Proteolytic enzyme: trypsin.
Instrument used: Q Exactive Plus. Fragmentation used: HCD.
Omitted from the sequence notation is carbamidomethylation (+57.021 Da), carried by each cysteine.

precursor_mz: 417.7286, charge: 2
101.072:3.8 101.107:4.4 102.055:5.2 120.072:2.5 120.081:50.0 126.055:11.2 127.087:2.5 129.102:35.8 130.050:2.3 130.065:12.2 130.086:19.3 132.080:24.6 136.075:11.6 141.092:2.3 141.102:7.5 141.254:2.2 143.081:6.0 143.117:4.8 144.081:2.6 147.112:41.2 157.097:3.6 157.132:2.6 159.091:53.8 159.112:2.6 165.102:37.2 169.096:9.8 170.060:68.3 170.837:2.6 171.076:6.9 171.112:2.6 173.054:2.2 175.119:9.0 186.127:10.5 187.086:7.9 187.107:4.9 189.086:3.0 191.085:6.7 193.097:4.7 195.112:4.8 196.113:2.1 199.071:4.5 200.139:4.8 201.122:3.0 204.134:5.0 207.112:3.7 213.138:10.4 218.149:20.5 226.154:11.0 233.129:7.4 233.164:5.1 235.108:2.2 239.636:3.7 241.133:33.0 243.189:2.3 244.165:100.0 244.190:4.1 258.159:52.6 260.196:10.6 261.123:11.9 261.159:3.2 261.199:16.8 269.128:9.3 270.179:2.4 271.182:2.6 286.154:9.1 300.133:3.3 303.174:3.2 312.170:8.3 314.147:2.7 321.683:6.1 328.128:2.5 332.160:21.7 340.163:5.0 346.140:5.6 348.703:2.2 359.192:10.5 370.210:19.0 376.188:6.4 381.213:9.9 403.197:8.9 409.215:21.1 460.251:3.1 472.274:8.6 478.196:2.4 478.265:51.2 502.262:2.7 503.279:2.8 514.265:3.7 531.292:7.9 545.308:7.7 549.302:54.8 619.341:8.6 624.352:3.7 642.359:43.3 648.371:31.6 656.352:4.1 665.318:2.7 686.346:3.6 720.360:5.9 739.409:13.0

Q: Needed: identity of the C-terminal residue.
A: Residue: lysine (K).

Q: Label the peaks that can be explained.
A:
147.112  y1+
218.149  y2+
381.213  y3+
478.265  y4+
239.636  y4++
549.302  y5+
648.371  y6+
286.154  b2+
129.102  y1-H2O+
130.086  y1-NH3+
200.139  y2-H2O+
201.122  y2-NH3+
460.251  y4-H2O+
258.159  a2+
409.215  precursor-NH3++
332.160  int(APY)
403.197  int(APYA)
101.107  K immonium
136.075  Y immonium
159.091  W immonium

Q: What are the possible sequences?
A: WVAPYAK
Estimated confidence: near certain

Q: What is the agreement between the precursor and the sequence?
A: theoretical_mz=417.7291; error=-1.1 ppm.